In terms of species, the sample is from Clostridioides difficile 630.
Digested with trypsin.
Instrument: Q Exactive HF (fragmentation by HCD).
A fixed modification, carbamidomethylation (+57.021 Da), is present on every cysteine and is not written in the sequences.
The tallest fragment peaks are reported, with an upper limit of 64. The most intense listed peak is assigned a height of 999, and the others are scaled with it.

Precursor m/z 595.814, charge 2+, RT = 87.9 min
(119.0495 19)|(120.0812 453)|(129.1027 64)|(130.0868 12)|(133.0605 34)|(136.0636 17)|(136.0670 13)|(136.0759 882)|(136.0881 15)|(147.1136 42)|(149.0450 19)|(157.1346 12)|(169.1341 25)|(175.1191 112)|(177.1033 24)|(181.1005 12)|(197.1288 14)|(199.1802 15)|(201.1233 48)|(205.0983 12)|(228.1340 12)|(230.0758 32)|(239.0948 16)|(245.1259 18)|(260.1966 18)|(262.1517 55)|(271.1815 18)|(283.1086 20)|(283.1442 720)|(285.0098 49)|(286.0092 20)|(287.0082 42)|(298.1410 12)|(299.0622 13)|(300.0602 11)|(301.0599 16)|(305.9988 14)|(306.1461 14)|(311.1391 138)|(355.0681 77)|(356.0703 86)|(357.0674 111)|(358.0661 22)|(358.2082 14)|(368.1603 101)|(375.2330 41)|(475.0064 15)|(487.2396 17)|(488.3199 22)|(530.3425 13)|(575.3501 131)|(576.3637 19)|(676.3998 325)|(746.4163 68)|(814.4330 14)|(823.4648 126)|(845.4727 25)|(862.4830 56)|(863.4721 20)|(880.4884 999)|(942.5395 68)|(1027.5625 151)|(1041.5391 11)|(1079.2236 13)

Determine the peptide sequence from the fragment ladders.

The precursor sits at m/z 595.814 with charge 2+, so the neutral mass is 1189.613 Da.

In the y series, reading runs from the C-terminus and begins at water plus a proton (19.018):
y1 175.1191: +156.1013 = R
y2 262.1517: +87.0326 = S
y3 375.2330: +113.0813 = L/I
y4 488.3199: +113.0869 = L/I
y5 575.3501: +87.0302 = S
y6 676.3998: +101.0497 = T
y7 823.4648: +147.0650 = F
y8 880.4884: +57.0236 = G
y9 1027.5625: +147.0741 = F
What is left from the last y ion to MH+: 163.06 = Y

b ladder, read from the N-terminal end, beginning with a proton (1.007):
b2 311.1391: +310.1318 = a gap consistent with F + Y
b3 368.1603: +57.0212 = G

The peptide YFGFTSLLSR is the match, with a theoretical mass of 1189.613 Da. The mass differences alone cannot distinguish L from I.

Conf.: near certain, 99%
Peak annotations: 880.49 is y8 | 136.08 is immonium Y | 283.14 is a2 | 120.08 is immonium F | 676.40 is y6 | 1027.56 is y9 | 311.14 is b2 | 575.35 is y5 | 823.46 is y7 | 175.12 is y1 | 368.16 is b3 | 862.48 is y8-H2O | 262.15 is y2 | 201.12 is int SL | 375.23 is y3 | 177.10 is int FG-CO | 488.32 is y4 | 245.13 is y2-NH3 | 306.15 is int GFT | 358.21 is y3-NH3 | 205.10 is int FG